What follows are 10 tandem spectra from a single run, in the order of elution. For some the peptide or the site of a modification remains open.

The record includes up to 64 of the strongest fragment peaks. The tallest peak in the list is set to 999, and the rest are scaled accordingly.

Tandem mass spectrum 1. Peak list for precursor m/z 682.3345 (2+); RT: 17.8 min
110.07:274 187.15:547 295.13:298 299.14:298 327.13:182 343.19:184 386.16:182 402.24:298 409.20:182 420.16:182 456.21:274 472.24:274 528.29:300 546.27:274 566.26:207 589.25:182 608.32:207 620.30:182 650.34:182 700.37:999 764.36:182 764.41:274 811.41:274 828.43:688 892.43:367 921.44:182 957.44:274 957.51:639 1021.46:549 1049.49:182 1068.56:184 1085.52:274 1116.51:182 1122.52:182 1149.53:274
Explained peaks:
ion	m/z
a2	187.15
b3	343.19
internal QEQ	386.16
y3	402.24
b4	472.24
y10-H2O++	566.26
y7	764.36
y8	892.43
y9	1021.46
y10-CH4SO	1085.52
y10	1149.53
Sequence: TLQEQSGAM(+15.99)NIR
Reliability: 0.90
Explained intensity: 32% | Bonds covered: 5 of 11 | Source protein: Vacuolar protein sorting-associated protein 52 homolog (Vps52, Q8C754) | Location: 146-157

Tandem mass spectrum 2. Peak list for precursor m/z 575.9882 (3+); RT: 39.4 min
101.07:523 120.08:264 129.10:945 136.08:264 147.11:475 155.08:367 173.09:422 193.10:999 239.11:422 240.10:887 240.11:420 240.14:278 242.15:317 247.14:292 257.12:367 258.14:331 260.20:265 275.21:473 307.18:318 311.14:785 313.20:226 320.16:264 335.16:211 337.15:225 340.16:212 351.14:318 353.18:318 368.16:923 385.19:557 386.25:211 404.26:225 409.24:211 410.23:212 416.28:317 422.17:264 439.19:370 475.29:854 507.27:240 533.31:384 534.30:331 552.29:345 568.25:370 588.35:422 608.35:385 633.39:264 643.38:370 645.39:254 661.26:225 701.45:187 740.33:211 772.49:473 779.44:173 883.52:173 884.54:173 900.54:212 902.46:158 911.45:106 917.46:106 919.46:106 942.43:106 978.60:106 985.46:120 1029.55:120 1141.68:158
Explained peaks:
ion	m/z
imm Q	101.07
y1	147.11
a2	173.09
y2	275.21
b3-H2O	311.14
y3	404.26
b4-H2O	439.19
y4	475.29
y6	701.45
y7	772.49
y8-NH3	883.52
y8	900.54
y10	1141.68
Sequence: EAQQQQLQALIAEKK
Reliability: 0.99
Explained intensity: 25% | Bonds covered: 8 of 14 | Source protein: Intraflagellar transport protein 20 homolog (Ift20, Q61025) | Location: 87-101

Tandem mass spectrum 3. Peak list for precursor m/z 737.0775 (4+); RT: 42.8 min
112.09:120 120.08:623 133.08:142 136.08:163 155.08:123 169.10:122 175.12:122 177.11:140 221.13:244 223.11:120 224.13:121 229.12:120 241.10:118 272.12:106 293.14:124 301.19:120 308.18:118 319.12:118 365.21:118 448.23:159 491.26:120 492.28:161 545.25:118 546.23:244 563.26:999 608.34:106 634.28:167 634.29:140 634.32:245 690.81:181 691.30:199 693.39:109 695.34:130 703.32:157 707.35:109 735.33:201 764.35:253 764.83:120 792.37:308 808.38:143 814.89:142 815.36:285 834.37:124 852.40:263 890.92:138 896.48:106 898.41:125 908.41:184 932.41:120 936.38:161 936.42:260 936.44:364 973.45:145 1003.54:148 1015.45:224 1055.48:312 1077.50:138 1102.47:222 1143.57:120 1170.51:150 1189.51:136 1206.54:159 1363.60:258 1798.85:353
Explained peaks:
ion	m/z
imm R-NH3	112.09
imm F	120.08
imm Y	136.08
y1	175.12
internal SSSG	319.12
b4	448.23
b5-H2O	545.25
b5-NH3	546.23
b5	563.26
y5	608.34
b6	634.29
y13++	690.81
b7	735.33
y14++	764.35
b8	792.37
y8-NH3	852.40
b10	936.42
y9-NH3	1015.45
y10-NH3	1102.47
b12	1170.51
y11-NH3	1189.51
y11	1206.54
y13-NH3	1363.60
Sequence: RGSFDATGSGFSM(+15.99)TFSSSSYSSSGYGRR
Reliability: 0.90
Explained intensity: 46% | Bonds covered: 12 of 27 | Source protein: Plectin (Plec, Q9QXS1) | Location: 4647-4674

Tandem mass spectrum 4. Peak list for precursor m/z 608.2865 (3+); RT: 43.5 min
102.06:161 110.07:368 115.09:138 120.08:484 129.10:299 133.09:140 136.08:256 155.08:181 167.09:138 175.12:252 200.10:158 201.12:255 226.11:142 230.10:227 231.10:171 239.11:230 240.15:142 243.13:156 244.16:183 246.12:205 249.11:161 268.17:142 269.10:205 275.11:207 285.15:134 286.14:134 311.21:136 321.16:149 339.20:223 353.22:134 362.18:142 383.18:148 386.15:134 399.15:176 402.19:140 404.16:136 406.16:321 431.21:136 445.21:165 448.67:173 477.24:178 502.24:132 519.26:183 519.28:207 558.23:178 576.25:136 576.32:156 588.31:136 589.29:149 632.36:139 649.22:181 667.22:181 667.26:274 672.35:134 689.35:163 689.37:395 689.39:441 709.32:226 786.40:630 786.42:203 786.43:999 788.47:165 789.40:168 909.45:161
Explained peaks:
ion	m/z
imm H	110.07
y1	175.12
internal PGLA	339.20
b3	406.16
y3-NH3	431.21
y4-NH3	502.24
y4	519.28
y5	632.36
y6-NH3	672.35
y6	689.37
y7	786.43
Sequence: MHHTC(+57.02)PC(+57.02)LPGLAC(+57.02)LR
Reliability: 0.90
Explained intensity: 24% | Bonds covered: 6 of 14 | Source protein: Prokineticin-2 (Prok2, Q9QXU7) | Location: 102-116

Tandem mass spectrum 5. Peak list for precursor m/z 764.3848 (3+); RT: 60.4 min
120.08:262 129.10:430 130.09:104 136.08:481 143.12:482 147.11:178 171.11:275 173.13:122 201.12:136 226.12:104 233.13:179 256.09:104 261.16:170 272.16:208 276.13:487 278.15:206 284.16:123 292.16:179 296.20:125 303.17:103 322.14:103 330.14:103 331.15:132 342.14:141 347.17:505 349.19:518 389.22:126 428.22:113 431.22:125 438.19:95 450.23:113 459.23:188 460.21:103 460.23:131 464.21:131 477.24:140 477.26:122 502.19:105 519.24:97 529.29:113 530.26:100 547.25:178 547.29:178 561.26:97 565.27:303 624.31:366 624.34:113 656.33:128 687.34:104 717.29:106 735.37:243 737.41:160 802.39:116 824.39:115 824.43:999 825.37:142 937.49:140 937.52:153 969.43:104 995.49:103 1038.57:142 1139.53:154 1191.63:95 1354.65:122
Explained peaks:
ion	m/z
imm F	120.08
y1-H2O	129.10
imm Y	136.08
a2	143.12
y1	147.11
b2	171.11
internal LF	261.16
b3	272.16
internal FQ	276.13
y2	278.15
internal YK	292.16
internal QAM	331.15
internal FQA	347.17
y3	349.19
b11-H2O++	561.26
y5	624.31
b7	735.37
y6	737.41
y7	824.43
y8	937.52
b9	995.49
y9	1038.57
b11	1139.53
y11-H2O	1191.63
b13	1354.65
Sequence: AVTGYKDPYSGNTISLFQAMK
Reliability: 0.99
Explained intensity: 59% | Bonds covered: 13 of 20 | Source protein: Plectin (Plec, Q9QXS1) | Location: 3576-3596

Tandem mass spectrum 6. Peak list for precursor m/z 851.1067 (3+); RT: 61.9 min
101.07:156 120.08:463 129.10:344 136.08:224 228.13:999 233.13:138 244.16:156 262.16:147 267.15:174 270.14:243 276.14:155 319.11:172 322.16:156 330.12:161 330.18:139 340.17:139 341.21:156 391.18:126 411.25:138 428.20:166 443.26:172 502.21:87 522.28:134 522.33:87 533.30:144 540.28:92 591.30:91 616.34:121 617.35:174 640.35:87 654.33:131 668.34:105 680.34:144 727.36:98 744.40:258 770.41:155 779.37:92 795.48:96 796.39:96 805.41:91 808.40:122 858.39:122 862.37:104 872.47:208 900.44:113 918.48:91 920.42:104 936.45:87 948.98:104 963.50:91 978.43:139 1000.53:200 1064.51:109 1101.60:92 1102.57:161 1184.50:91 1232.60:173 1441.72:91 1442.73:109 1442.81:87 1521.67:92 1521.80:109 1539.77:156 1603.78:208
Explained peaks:
ion	m/z
imm Q	101.07
imm F	120.08
b2	228.13
y5	533.30
y6-CH4SO	616.34
b5-H2O	617.35
internal PPLMTQ	668.34
y6	680.34
b13++	744.40
y7	808.40
b15++	872.47
y8	936.45
y9	1064.51
y11-CH4SO	1232.60
y13-CH4SO	1442.73
y14	1603.78
Sequence: LNLFFQGKPPLMTQQQM(+15.99)SALSR
Reliability: 0.90
Explained intensity: 36% | Bonds covered: 7 of 21 | Source protein: Citron Rho-interacting kinase (Cit, P49025) | Location: 27-48

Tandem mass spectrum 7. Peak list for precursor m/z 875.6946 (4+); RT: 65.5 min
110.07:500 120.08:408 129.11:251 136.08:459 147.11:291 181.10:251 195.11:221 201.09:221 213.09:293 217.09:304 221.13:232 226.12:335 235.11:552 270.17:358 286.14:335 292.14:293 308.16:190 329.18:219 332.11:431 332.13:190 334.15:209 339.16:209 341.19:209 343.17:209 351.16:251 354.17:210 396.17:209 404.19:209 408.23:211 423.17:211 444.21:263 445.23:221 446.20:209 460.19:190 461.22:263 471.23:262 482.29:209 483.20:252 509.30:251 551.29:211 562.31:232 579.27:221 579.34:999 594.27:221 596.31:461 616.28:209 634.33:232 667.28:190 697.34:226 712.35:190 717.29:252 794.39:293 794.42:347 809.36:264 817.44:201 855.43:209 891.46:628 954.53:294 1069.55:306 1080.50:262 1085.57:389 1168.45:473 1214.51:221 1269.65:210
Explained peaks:
ion	m/z
imm H	110.07
imm F	120.08
b3-NH3	354.17
y3-NH3	408.23
b9++	461.22
y4	482.29
y5-NH3	562.31
y5	579.34
y8	954.53
y9	1069.55
y11	1269.65
Sequence: EQLAHPASSNLDPSM(+15.99)QGLPAGLSLDDFIPGHLR
Reliability: 0.60

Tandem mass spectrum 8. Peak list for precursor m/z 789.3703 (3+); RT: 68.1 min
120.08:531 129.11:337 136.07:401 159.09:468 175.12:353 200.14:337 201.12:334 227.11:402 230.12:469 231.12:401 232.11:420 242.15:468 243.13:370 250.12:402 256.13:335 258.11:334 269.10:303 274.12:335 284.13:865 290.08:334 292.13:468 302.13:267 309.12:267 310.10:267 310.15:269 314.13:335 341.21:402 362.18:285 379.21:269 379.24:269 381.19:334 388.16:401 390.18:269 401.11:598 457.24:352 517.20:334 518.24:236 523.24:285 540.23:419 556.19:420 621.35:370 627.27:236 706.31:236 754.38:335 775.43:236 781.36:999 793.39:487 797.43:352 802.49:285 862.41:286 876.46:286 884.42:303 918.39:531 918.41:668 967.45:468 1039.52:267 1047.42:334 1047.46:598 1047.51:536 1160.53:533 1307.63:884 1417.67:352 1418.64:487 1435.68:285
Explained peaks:
ion	m/z
y1	175.12
b3-H2O	284.13
b3	302.13
y3-NH3	362.18
y3	379.21
internal C(+57.02)VQ	388.16
internal LEHC(+57.02)	540.23
y6	781.36
y7	918.41
y15-H2O++	967.45
y8	1047.46
y9	1160.53
y10	1307.63
y11-H2O	1417.67
y11-NH3	1418.64
y11	1435.68
Sequence: DSVIQEC(+57.02)VQFLEHC(+57.02)EIFGR
Reliability: 0.99
Explained intensity: 32% | Bonds covered: 9 of 18 | Source protein: Intraflagellar transport protein 70A2 (Ift70a2, A2AKQ8) | Location: 605-623

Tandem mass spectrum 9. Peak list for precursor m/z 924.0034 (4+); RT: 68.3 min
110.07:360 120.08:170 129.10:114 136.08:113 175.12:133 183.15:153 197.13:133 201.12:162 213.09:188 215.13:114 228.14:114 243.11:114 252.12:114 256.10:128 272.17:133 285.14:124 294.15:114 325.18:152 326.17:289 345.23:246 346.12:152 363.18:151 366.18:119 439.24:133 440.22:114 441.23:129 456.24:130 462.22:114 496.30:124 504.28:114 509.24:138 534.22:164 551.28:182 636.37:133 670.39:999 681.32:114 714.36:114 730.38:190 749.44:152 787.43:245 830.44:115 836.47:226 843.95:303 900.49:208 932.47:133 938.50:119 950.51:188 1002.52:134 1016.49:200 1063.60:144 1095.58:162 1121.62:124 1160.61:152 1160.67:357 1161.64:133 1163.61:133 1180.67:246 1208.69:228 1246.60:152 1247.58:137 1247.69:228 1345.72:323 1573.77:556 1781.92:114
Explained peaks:
ion	m/z
imm H	110.07
imm Y	136.08
y1	175.12
y3	345.23
b13++	730.38
y6	749.44
y7	836.47
b15++	843.95
b16++	900.49
y17-H2O++	938.50
y8	950.51
y9	1063.60
b10	1095.58
y11	1247.69
b12	1345.72
y32-NH3++	1781.92
Sequence: LRPEVITDGNLHNNILVSSMLESPINSLYQAVR
Reliability: 0.90
Explained intensity: 27% | Bonds covered: 12 of 32 | Source protein: Cytoplasmic dynein 2 heavy chain 1 (Dync2h1, Q45VK7) | Location: 81-113

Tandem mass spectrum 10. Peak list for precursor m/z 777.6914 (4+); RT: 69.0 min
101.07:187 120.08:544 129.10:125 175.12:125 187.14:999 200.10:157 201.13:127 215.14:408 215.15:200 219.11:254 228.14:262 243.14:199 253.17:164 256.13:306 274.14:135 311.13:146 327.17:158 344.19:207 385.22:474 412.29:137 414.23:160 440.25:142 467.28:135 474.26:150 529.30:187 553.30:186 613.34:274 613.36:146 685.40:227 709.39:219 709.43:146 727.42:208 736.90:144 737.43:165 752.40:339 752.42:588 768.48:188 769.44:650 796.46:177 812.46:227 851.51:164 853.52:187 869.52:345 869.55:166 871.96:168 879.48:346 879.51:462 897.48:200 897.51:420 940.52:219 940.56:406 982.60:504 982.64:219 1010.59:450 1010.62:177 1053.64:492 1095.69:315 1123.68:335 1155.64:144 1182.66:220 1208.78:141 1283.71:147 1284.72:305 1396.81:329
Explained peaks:
ion	m/z
imm Q	101.07
imm F	120.08
y1	175.12
internal TAT-H2O	256.13
internal TAT	274.14
y6++	385.22
y10-H2O++	613.34
y13++	736.90
y6-NH3	752.42
y6	769.44
b8	796.46
a9	869.52
y16++	871.96
b9-H2O	879.51
b9	897.51
a10	982.60
b10	1010.59
a11	1095.69
b11	1123.68
y11-NH3	1283.71
Sequence: GLLRPSTATLLLEAQAATGFLVDPVRNQR
Reliability: 0.90
Explained intensity: 40% | Bonds covered: 8 of 28 | Source protein: Plectin (Plec, Q9QXS1) | Location: 3522-3550

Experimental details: In terms of species, the sample is from Mus musculus. Testis lysates immunoprecipitated with anti-GFP mAb magnetic beads; SDS elution, TCA precipitation, reduction/alkylation, trypsin digestion; nanoLC C18 90 min gradient on TripleTOF 5600, IDA mode. Conditions of this sample: material: testis; genotype: pAcr-EGFP transgenic; extract: anti-GFP immunoprecipitation. Protein cleavage by trypsin. Tandem mass spectra were obtained on TripleTOF 5600.